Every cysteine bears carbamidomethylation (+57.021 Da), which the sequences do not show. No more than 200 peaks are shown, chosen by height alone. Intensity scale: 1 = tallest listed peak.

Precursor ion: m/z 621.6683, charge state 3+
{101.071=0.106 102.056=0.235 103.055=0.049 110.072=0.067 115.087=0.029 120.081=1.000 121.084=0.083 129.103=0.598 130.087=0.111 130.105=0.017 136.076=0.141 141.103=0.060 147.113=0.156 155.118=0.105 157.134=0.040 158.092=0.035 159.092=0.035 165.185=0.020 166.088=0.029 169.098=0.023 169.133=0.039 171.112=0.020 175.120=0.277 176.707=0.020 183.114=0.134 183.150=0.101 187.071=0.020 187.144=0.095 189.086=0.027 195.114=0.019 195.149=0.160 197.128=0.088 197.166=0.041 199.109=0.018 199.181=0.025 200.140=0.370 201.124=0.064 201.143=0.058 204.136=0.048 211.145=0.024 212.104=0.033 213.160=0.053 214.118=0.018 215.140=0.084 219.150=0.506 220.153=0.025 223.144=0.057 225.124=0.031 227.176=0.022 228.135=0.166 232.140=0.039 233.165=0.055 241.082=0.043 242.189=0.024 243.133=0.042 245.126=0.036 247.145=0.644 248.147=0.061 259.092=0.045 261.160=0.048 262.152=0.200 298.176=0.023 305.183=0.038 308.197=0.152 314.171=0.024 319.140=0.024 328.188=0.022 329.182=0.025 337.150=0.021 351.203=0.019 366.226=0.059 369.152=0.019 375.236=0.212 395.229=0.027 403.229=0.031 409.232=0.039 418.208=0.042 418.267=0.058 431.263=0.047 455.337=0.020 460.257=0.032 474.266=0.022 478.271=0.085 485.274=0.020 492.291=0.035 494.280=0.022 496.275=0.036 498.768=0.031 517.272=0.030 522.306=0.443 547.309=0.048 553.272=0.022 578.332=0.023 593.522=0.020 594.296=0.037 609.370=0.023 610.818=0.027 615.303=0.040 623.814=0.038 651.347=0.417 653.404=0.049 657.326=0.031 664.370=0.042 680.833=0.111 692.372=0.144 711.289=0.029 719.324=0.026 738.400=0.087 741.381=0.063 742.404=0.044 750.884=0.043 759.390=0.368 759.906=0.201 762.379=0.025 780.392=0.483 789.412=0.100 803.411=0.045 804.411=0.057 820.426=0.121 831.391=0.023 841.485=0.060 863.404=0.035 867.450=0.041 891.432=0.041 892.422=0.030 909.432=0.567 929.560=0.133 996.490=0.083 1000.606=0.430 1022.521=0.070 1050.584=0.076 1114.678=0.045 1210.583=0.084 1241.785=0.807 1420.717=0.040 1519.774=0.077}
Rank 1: VFVPPLSTLEEEFISR
Match probability: 0.99
PTMs: none
Monoisotopic mass: 1861.9826 Da
Precursor error: +0.3 ppm
Intensity explained: 48%
Bond coverage: 10 of 15
From protein: Uncharacterized protein (Tb11.02.3880, Q385G3)
Taxon: Trypanosoma brucei
Neutral mass: 1861.983 Da
Ions assigned:
102.06: immonium E
120.08: immonium F
121.08: immonium F iso1
158.09: y1-NH3
169.13: VP-CO internal
175.12: y1
183.11: LS-H2O internal
183.15: PL-CO internal
187.14: TL-CO internal
189.09: ST internal
195.11: PP internal
197.13: VP internal
201.12: LS internal
211.15: PL internal
215.14: TL internal
219.15: a2
220.15: a2 iso1
225.12: LE-H2O internal
233.17: FI-CO internal
241.08: EE-H2O internal
243.13: LE internal
245.13: y2-NH3
247.15: b2
248.15: b2 iso1
259.09: EE internal
261.16: FI internal
262.15: y2
298.18: PLS internal
308.20: PPL internal
375.24: y3
395.23: PPLS internal
496.28: PPLST internal
522.31: y4
651.35: y5
653.40: b6
750.88: y13-NH3++
762.38: y6-H2O
780.39: y6
841.49: b8
891.43: y7-H2O
909.43: y7
1022.52: y8

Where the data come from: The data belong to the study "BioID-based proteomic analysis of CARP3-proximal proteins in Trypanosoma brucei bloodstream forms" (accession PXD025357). Source species: Trypanosoma brucei. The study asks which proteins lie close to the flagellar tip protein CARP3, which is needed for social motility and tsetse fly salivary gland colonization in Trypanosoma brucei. Recorded for this sample: material: cells; time: bloodstream form. The protease used was trypsin. Recorded on Q Exactive. These are deconvoluted peaks, so an ion of higher charge, the precursor included, can appear at its 1+ m/z.